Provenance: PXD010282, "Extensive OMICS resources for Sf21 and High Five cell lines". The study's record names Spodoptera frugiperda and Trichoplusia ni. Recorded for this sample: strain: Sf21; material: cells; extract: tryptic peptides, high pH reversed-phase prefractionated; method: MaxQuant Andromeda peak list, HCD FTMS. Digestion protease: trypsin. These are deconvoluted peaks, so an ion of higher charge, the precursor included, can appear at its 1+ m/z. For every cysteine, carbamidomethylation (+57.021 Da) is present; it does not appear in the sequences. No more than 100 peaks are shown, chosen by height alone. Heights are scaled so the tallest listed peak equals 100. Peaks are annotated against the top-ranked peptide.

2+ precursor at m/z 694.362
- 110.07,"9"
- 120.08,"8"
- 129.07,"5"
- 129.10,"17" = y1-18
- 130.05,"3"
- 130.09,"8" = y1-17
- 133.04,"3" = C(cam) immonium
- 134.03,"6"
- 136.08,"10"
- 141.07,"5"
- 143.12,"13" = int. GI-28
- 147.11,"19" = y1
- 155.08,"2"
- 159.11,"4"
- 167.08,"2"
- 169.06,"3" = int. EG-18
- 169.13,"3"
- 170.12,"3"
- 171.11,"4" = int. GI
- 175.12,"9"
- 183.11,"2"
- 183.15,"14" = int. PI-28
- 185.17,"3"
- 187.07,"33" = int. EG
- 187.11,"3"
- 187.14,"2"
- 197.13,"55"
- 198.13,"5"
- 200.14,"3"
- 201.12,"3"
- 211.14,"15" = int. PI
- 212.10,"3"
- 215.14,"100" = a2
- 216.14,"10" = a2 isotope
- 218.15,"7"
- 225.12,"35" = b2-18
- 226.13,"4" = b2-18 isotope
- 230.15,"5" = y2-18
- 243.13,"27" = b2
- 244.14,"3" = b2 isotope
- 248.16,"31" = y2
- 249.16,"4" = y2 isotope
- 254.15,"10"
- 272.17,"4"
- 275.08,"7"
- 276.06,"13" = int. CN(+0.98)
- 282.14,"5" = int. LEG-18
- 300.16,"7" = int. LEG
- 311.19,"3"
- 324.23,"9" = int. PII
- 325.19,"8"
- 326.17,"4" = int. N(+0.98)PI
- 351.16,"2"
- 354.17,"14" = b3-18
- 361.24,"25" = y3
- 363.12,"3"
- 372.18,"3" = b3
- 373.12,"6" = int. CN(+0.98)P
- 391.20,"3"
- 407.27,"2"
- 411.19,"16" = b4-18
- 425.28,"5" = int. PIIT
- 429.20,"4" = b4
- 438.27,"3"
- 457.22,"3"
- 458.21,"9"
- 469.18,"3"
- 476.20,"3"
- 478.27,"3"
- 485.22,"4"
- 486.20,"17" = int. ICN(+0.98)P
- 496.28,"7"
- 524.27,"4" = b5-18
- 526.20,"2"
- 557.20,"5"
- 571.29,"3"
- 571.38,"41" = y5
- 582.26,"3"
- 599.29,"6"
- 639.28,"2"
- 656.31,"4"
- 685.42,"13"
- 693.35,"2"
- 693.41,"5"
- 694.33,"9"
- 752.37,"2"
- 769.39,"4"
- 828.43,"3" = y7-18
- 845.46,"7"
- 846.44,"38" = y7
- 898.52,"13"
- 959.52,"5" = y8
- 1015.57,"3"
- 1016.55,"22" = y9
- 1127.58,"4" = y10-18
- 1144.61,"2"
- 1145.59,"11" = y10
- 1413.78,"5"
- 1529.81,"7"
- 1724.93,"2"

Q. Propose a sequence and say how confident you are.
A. ELEGICN(+0.98)PIITK
Assignment confidence: near certain, 98%
Alternative assignments: n/a

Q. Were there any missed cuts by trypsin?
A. No.

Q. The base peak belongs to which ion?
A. m/z 215.14 is identified as a2, representing the first 2 residues (EL), charge 1+, minus CO.